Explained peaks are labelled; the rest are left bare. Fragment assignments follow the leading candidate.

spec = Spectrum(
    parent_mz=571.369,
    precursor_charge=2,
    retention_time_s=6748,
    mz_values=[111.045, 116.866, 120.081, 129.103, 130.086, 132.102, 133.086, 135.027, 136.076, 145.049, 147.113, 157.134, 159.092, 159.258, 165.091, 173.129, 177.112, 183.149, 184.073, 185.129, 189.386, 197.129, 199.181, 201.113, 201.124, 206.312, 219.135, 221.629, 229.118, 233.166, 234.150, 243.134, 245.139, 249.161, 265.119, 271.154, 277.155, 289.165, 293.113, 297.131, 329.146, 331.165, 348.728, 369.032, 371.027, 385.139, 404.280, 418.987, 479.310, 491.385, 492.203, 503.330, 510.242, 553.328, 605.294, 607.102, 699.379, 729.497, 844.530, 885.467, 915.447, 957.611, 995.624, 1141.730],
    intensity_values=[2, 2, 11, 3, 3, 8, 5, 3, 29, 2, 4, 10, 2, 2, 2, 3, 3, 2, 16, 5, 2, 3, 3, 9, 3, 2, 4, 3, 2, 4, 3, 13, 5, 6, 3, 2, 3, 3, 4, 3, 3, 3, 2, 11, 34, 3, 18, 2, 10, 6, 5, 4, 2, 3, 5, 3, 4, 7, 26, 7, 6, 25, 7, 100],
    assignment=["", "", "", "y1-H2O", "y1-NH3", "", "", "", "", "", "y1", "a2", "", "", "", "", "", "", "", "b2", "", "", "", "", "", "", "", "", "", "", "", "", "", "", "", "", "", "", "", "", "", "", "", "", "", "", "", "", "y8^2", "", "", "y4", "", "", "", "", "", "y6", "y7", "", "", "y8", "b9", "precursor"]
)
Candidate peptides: {"ALLDIIRSLK": "high"}
Calculated monoisotopic mass: 1140.7230 Da
Matched intensity: 41%
Bonds covered: 5 of 9
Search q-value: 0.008
Protein: Acyl-CoA 6-desaturase (FADS2, O95864)
Residues: 422-431
Observed mass: 1140.723 Da

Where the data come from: The sample was prepared from Homo sapiens. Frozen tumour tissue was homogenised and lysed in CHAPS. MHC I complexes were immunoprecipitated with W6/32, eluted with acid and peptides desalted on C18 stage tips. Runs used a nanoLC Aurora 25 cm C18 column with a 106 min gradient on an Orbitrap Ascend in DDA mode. The sample: material: primary tumor tissue (colon); clinical group: colorectal adenocarcinoma; extract: HLA class I peptides (W6/32 immunoprecipitation). The peptides were not produced by a protease digestion step. The instrument in this experiment was Orbitrap Ascend.